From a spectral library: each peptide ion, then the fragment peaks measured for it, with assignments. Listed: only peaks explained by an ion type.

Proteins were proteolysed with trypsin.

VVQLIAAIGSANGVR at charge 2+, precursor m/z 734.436
101.071:0.136 immonium Q
175.119:0.088 y_1
327.203:0.451 b_3
341.220:0.065 internal-VQL
355.234:0.062 internal-QLI
440.286:0.204 b_4
454.305:0.047 internal-VQLI
516.291:0.039 y_5
603.320:0.116 y_6
660.342:0.548 y_7
695.449:0.059 b_7
773.427:0.317 y_8
844.464:0.507 y_9
915.500:1.000 y_10
1028.585:0.495 y_11
1141.670:0.262 y_12
1251.710:0.033 y_13-H2O
1269.729:0.085 y_13
Estimated confidence: 99%